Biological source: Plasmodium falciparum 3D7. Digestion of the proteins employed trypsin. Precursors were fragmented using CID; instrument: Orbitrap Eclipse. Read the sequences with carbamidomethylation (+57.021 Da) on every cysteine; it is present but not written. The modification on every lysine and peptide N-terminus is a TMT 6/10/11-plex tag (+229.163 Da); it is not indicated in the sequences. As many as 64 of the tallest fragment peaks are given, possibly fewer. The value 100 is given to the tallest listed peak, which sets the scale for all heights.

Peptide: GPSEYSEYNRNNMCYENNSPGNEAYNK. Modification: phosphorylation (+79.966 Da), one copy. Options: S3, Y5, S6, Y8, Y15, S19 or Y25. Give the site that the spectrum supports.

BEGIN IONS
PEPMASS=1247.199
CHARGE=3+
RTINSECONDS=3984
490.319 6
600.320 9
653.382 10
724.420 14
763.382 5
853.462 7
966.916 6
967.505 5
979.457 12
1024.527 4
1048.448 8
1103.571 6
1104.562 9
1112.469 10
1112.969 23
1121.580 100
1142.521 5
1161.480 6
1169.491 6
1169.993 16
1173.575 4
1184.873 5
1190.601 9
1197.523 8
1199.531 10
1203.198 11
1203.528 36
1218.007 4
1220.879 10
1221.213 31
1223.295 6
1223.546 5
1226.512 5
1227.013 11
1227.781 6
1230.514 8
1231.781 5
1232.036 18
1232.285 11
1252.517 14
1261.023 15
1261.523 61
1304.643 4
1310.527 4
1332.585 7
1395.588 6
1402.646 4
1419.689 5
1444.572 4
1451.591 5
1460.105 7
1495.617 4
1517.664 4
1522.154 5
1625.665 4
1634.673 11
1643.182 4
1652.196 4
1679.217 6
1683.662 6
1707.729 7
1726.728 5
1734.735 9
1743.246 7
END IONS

Site assignment: S19 (GPSEYSEYNRNNMCYENNS[+79.9663]PGNEAYNK). The ions b16²⁺ at 1112.469, b17²⁺ at 1169.491 and b18²⁺ at 1226.512 fit S19 and not Y15. y3 at 653.382, y4 at 724.420 and y8 at 1121.580 will fit S19 but will not fit Y25. Modification at S19 explains b16²⁺ at 1112.469, b17²⁺ at 1169.491 and b18²⁺ at 1226.512; modification at Y8 does not.

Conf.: confident, 99%
Ion assignments:
1121.580  y8
1112.969  b16²⁺ isotope
1169.993  b17²⁺ isotope
1261.023  b19-H3PO4²⁺
724.420  y4
979.457  b7
1227.013  b18²⁺ isotope
653.382  y3
1112.469  b16²⁺
1190.601  y9-H3PO4
1104.562  y8-NH3
600.320  b4
853.462  y5
1169.491  b17²⁺
1103.571  y8-H2O
490.319  y2
1226.512  b18²⁺
967.505  y6
763.382  b5
1142.521  b8
1218.007  b18-NH3²⁺
1304.643  y10-H3PO4
1024.527  y7